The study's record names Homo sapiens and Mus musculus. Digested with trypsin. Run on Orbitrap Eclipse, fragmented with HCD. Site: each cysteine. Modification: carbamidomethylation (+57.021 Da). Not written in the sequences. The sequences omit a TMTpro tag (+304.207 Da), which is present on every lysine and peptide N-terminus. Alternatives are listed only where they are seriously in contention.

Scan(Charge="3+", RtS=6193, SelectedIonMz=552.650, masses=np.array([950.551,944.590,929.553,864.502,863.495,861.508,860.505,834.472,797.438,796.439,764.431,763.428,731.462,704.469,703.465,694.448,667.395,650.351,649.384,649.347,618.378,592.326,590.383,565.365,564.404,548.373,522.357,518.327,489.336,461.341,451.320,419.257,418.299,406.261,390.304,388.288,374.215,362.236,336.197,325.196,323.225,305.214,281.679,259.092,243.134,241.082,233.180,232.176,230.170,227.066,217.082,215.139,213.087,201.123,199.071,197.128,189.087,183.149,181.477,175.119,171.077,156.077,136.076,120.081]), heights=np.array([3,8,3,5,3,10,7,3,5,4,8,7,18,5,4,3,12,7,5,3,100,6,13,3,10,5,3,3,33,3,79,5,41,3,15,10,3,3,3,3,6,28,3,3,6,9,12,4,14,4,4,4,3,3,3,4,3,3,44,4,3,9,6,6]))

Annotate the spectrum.
y1 +K	451.320
y3 +DT	667.395
y4 +E	796.439
b1 +I	418.299
b2 +A	489.336
b3 +E	618.378
b4 +I	731.462
b5 +E	860.505
y3-H2O	649.384
y3-H2O(2+)	325.196
a1	390.304
a2	461.341
a3	590.383
a4	703.465
DT-CO internal	189.087
DT-H2O internal	199.071
EI-CO internal	215.139
DT internal	217.082
EE-H2O internal	241.082
EI internal	243.134
EE internal	259.092
intact tag	305.214

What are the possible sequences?
IAEIEEDTK
Match confidence: confident
Close rivals: none found

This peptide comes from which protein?
FERM and PDZ domain-containing protein 4 (Frmpd4, A2AFR3, Mus musculus), residues 1052 to 1060.

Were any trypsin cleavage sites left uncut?
The peptide contains none.

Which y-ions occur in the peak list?
y1, y3 and y4.

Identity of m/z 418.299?
Identity of m/z 418.299: b1 - the first residue (I), charge 1+.